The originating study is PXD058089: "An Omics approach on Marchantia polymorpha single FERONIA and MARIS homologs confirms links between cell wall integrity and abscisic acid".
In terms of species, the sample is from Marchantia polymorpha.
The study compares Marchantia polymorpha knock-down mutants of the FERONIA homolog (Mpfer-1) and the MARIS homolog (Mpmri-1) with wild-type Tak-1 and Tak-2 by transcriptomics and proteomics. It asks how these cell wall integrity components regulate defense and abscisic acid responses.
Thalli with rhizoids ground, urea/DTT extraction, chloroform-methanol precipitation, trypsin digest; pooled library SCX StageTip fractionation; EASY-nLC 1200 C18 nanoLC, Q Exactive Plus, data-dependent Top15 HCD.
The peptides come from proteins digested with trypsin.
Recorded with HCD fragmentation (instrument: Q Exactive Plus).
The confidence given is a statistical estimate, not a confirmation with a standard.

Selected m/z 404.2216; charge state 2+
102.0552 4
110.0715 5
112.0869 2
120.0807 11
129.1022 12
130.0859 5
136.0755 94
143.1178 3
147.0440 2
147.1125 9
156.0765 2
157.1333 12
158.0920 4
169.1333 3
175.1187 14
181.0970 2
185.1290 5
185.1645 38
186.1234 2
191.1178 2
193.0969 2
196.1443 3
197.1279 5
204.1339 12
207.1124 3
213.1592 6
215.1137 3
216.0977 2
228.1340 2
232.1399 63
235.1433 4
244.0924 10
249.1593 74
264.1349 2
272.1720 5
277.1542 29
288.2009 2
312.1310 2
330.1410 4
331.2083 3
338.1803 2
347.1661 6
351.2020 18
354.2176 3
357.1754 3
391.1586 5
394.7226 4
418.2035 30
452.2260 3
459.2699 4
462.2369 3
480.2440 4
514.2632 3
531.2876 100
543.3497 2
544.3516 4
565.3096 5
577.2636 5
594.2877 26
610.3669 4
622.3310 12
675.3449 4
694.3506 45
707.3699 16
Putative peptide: IYLADGR
Chance of being right: 99%
Modified residues: none | Elemental formula: C36H58N10O11 | Calculated monoisotopic mass: 806.4287 Da | Precursor mass error: -0.0 ppm | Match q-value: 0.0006 | Observed mass: 806.429 Da
Ions assigned: Imm-R-NH3 (112.0869), Imm-Y (136.0755), int LA-CO (157.1333), y1-NH3 (158.0920), y1 (175.1187), int LA (185.1290), y2-NH3 (215.1137), y2 (232.1399), int ADG (244.0924), a2 (249.1593), b2 (277.1542), y3-NH3 (330.1410), y3 (347.1661), int LADG (357.1754), y4 (418.2035), y5-NH3 (514.2632), y5 (531.2876), y6 (694.3506)